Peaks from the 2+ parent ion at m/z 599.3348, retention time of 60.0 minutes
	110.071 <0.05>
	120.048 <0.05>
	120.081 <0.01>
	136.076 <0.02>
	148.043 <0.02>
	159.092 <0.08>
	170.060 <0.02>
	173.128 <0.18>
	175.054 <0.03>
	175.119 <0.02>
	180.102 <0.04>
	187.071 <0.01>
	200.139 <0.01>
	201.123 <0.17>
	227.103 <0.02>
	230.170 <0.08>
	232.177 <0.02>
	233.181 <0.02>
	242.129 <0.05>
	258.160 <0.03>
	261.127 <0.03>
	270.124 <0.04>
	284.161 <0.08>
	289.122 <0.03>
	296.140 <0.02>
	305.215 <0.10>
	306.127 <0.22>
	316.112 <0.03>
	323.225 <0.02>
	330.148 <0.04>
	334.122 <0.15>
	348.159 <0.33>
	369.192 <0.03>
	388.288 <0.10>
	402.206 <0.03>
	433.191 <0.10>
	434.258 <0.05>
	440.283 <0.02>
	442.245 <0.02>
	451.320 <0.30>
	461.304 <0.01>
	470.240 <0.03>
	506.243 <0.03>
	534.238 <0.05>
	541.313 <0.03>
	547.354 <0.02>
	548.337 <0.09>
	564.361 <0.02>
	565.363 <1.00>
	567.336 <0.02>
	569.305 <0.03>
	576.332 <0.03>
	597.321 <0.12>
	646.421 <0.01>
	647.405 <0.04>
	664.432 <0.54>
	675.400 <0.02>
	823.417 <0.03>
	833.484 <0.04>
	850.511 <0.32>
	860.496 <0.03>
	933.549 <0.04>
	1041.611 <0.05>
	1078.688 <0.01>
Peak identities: 159.092 [immonium W] | 173.128 [a2] | 201.123 [b2] | 261.127 [int(LM[Oxidation])] | 284.161 [b3-CH4SO] | 305.215 [cleaved tag] | 306.127 [int(M[Oxidation]W-CO)] | 330.148 [b3-H2O] | 334.122 [int(M[Oxidation]W)] | 348.159 [b3] | 433.191 [int(M[Oxidation]WV)] | 451.320 [y1] | 470.240 [b4-CH4SO] | 506.243 [a4] | 534.238 [b4] | 547.354 [y2-H2O] | 548.337 [y2-NH3] | 565.363 [y2] | 567.336 [precursor-CH4SO++] | 569.305 [b5-CH4SO] | 646.421 [y3-H2O] | 647.405 [y3-NH3] | 664.432 [y3] | 833.484 [y4-NH3] | 850.511 [y4] | 933.549 [y5-CH4SO]
Top hit: SLM[Oxidation]WVNK[TMTpro]
Reliability: 99%
Molecular formula: C48[13C]7H89N11[15N]2O14S
Share of listed intensity explained: 77%
Neutral mass: 1196.655 Da

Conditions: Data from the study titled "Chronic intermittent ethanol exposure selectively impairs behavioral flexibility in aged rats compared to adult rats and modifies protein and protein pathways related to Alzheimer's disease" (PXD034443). The sample was prepared from Rattus norvegicus. Sample details: material: hippocampus; time: young adult (8 weeks old at start); tmt mix: ethanol gavage and water gavage rats; fraction: 4. Proteolytic enzyme: trypsin. Acquisition instrument: Q Exactive HF.